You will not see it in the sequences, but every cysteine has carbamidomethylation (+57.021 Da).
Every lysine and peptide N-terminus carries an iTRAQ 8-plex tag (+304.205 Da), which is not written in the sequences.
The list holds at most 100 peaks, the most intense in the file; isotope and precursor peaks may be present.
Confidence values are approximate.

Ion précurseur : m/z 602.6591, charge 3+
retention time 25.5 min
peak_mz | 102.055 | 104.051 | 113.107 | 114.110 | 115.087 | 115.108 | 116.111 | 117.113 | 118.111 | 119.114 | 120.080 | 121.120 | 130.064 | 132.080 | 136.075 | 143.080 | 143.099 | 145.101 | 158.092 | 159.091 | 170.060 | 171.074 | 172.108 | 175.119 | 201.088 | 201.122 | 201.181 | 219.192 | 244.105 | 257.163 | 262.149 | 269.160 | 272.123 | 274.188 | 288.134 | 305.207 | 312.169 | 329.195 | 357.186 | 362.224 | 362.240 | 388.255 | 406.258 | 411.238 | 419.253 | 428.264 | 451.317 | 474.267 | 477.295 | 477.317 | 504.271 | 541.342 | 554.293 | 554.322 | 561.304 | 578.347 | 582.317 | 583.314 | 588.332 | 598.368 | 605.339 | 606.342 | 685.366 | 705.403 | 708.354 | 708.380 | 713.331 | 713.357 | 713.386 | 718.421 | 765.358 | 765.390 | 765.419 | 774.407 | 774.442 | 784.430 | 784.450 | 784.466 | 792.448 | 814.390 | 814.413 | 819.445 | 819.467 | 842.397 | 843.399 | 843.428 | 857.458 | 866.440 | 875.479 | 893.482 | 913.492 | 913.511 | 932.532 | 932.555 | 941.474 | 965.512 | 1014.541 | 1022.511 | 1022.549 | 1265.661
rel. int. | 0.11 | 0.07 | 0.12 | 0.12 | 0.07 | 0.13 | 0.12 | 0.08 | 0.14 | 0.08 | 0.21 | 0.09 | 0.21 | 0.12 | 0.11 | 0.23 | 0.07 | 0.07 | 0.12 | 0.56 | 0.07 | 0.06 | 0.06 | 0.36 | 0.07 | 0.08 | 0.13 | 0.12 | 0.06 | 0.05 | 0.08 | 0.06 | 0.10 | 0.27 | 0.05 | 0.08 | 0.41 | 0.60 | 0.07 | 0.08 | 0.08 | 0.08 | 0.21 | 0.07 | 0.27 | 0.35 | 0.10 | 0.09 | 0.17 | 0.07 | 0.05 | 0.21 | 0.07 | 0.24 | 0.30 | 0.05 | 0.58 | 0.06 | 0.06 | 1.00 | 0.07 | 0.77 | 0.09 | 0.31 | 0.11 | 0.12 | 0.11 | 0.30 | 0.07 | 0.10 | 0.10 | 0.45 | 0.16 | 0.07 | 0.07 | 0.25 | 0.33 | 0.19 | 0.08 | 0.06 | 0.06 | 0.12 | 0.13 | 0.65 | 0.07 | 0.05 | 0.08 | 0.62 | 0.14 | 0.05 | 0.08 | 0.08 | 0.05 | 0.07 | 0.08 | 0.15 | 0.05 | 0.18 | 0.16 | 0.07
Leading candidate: TAEVSTEWGIVPGR
Probability: 0.99
Competing matches: none in contention
Modifications: only the fixed ones | Cleavages seen: 12 of 13 | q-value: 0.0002 | Precursor neutral mass: 1804.955 Da | Order not shown by the fragments: P12-G13
Fragment annotation: 175.119 y1, 329.195 y3, 428.264 y4, 541.342 y5, 598.368 y6, 784.450 y7, 913.492 y8, 1014.541 y9, 406.258 b1, 477.295 b2, 606.342 b3, 705.403 b4, 792.448 b5, 893.482 b6, 1022.549 b7, 158.092 y1-NH3, 312.169 y3-NH3, 411.238 y4-NH3, 588.332 b3-H2O, 774.442 b5-H2O, 875.479 b6-H2O, 578.347 a3, 102.055 immonium E, 159.091 immonium W, 113.107 reporter, 114.110 reporter, 115.108 reporter, 116.111 reporter, 117.113 reporter, 118.111 reporter, 119.114 reporter, 121.120 reporter
Probably mixed in: GGYMEVTGFSAEVR (3+), giving 274.188 y2, 474.267 y4, 561.304 y5, 582.317 b3, 713.357 b4, 765.390 y7, 866.440 y8, 941.474 b6, 965.512 y9

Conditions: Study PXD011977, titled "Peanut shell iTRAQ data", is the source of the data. Derived from Arachis hypogaea. Conditions of this sample: run type: fraction series; material: shell; extract: high-pH reversed-phase peptide fraction; itraq channels: mixed treatment conditions. Proteins were cut into peptides with trypsin. Instrument = TripleTOF 5600.